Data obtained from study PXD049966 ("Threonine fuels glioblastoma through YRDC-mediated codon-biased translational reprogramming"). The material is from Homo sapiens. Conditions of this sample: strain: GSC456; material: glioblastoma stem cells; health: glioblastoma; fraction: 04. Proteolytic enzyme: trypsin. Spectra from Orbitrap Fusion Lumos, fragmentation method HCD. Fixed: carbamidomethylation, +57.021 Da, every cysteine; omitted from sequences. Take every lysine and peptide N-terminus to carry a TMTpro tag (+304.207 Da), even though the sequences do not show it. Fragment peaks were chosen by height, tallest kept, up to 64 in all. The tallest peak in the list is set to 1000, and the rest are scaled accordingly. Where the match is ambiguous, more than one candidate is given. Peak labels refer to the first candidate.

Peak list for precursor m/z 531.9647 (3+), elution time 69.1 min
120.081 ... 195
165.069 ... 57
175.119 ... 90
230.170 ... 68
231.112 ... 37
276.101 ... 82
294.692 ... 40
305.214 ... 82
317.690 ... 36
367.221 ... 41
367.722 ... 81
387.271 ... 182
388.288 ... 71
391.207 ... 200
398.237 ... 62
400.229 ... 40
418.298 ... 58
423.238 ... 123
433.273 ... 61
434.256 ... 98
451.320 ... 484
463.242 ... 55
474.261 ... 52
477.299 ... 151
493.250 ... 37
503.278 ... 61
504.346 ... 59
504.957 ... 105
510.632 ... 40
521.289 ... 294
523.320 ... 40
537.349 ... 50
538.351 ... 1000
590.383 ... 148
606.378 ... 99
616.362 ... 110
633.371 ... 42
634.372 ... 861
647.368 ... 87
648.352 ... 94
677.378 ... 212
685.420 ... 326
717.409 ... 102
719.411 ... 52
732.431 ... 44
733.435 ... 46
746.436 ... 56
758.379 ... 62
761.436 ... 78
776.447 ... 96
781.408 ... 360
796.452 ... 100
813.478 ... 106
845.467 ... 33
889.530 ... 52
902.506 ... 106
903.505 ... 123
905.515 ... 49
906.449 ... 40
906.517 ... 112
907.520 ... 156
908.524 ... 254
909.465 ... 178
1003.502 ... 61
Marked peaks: 120.081: immonium F, 276.101: internal-M(+15.99)Q, 305.214: cleaved tag, 398.237: y4-H2O^2, 434.256: b1, 451.320: y1, 503.278: b2-H2O, 510.632: p-CH4SO^3, 521.289: b2, 538.351: y2, 606.378: a3, 616.362: b3-H2O, 634.372: b3, 685.420: y3, 717.409: b4-CH4SO, 781.408: b4, 796.452: y4-NH3, 813.478: y4, 845.467: b5-CH4SO, 909.465: b5
Peptide: ESLM(+15.99)QFSK (prob. 99%)
Mods: oxidation on M4; Mass error: -0.4 ppm; Matched intensity: 56%; Organism: Homo sapiens